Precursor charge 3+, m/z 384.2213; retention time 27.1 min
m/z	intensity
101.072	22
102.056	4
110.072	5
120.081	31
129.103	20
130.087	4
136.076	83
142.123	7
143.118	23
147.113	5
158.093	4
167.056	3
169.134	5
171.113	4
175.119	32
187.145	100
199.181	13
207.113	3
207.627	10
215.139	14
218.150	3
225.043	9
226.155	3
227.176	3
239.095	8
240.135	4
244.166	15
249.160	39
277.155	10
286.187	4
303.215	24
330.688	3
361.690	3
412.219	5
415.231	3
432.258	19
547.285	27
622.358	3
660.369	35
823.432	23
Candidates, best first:
  TIIYLDREK, near certain, 98%
Formula: C52H87N13O16; Error: +2.3 ppm; Cleavages seen: 6 of 8; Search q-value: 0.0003; Protein's organism: Equus caballus
Explained peaks:
102.056 imm E
129.103 y(1)-H2O+
130.087 y(1)-NH3+
136.076 imm Y
147.113 y(1)+
187.145 a(2)+
199.181 II-CO internal
207.627 y(3)-H2O++
215.139 b(2)+
227.176 II internal
249.160 IY-CO internal
277.155 IY internal
330.688 y(5)++
412.219 y(6)++
415.231 y(3)-NH3+
432.258 y(3)+
547.285 y(4)+
660.369 y(5)+
823.432 y(6)+

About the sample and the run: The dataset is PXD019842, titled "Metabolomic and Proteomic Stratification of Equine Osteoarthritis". Derived from Equus caballus. Sample details: material: synovial fluid; extract: native (no depletion). enzyme=trypsin. Instrument = Q Exactive.